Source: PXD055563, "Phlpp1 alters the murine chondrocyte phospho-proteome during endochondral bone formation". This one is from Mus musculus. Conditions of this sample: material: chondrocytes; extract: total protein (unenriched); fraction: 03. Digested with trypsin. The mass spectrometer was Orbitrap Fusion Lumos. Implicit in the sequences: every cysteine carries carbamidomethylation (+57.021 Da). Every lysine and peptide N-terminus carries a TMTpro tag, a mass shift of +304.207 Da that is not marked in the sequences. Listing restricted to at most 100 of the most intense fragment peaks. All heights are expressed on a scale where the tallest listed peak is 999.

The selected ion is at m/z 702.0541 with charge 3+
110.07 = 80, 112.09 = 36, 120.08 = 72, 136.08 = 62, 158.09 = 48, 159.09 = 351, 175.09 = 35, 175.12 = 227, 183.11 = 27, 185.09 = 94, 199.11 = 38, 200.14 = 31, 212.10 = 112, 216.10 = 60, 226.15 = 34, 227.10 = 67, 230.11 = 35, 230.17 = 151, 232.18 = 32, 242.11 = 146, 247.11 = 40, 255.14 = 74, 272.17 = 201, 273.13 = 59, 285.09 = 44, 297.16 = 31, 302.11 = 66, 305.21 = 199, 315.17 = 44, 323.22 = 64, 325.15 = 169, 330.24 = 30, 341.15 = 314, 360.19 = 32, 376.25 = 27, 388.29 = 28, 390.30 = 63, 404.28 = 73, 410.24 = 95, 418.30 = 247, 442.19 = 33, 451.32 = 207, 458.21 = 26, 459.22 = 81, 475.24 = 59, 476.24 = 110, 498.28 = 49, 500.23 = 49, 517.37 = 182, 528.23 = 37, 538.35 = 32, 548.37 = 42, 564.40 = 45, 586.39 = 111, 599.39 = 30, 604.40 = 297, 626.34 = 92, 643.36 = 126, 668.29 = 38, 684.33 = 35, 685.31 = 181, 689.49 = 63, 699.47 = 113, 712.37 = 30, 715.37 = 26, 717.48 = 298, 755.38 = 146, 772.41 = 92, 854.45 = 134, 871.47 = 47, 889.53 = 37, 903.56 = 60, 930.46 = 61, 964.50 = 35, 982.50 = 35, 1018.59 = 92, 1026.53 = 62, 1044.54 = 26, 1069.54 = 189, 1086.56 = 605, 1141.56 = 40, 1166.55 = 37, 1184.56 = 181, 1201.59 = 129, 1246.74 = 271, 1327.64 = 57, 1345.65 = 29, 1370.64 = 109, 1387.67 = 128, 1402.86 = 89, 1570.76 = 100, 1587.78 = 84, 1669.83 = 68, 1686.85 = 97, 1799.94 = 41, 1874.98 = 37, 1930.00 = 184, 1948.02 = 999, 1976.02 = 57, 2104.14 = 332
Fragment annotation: 175.12 (y1 +R); 272.17 (y2 +P); 643.36 (y5 +QSR); 772.41 (y6 +E); 871.47 (y7 +V); 1086.56 (y9 +SQ); 1201.59 (y10 +D); 1387.67 (y11 +W); 1587.78 (y13 +SL); 1686.85 (y14 +V); 418.30 (b1 +L); 517.37 (b2 +V); 604.40 (b3 +S); 717.48 (b4 +L); 903.56 (b5 +W); 1018.59 (b6 +D); 158.09 (y1-NH3); 255.14 (y2-NH3); 498.28 (y4-NH3); 626.34 (y5-NH3); 755.38 (y6-NH3); 854.45 (y7-NH3); 982.50 (y8-NH3); 1069.54 (y9-NH3); 1184.56 (y10-NH3); 1370.64 (y11-NH3); 1570.76 (y13-NH3); 1669.83 (y14-NH3); 586.39 (b3-H2O); 699.47 (b4-H2O); 390.30 (a1); 689.49 (a4); 2104.14 (p); 216.10 (internal-SQ); 297.16 (internal-SQV-H2O); 302.11 (internal-WD); 315.17 (internal-SQV); 112.09 (imm(R-NH3)); 159.09 (imm(W)); 305.21 (intact tag)
ID: LVSLWDSQVEQSRPR
Conf.: very high, 99%
Elemental formula: C86[13C]7H151N25[15N]2O28 | Calculated monoisotopic mass: 2103.1397 Da | Error: +0.3 ppm | Matched intensity: 52% | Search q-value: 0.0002 | Measured neutral mass: 2103.140 Da